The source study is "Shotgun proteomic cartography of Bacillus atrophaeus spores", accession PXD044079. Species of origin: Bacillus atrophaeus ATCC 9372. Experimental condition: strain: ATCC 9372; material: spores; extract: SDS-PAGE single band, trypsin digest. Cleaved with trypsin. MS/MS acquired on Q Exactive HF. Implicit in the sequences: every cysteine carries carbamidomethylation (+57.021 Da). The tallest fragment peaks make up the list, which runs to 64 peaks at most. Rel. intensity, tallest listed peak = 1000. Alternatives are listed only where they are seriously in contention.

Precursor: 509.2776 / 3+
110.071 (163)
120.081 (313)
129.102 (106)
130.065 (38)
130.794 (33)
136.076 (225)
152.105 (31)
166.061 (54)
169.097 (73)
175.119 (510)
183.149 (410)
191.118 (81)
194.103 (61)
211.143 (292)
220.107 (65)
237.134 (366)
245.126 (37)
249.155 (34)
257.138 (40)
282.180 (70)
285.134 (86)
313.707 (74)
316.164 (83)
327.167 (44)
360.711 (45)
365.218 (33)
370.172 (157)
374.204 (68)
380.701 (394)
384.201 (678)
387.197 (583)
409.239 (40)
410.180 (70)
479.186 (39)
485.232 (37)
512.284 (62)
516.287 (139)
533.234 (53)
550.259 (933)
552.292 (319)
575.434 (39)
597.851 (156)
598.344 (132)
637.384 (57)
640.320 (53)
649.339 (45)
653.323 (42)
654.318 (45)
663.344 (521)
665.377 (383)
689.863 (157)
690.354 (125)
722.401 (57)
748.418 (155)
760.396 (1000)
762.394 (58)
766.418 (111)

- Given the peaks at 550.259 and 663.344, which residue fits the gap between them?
  A gap of 113.085 fits leucine or isoleucine (L/I), residue mass 113.084.

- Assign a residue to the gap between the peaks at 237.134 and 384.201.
  The gap is 147.067, which matches phenylalanine (F), residue mass 147.068.

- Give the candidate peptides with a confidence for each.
  VHFPALTPLYPDR - 99%

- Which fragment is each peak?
  imm. H at 110.071; imm. F at 120.081; imm. Y at 136.076; internal-PA at 169.097; y1+ at 175.119; internal-PL-CO at 183.149; y3++ at 194.103; internal-PL at 211.143; b2+ at 237.134; internal-FP at 245.126; internal-HF-CO at 257.138; internal-PAL at 282.180; internal-HF at 285.134; internal-FPA at 316.164; y3-NH3+ at 370.172; internal-PLY at 374.204; y6++ at 380.701; b3+ at 384.201; y3+ at 387.197; y4-NH3+ at 533.234; y4+ at 550.259; b5+ at 552.292; a6+ at 637.384; y5+ at 663.344; b6+ at 665.377; b7-H2O+ at 748.418; y6+ at 760.396; b7+ at 766.418

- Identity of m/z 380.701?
  The ion y6++ accounts for m/z 380.701: the last 6 residues (PLYPDR), charge 2+.

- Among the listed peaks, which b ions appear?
  b2, b3, b5, b6 and b7.

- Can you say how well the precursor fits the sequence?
  Calculated m/z 509.2769 implies an error of +1.4 ppm.

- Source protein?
  Transcription termination factor Rho (rho, A0ABM5M231), residues 133 to 145.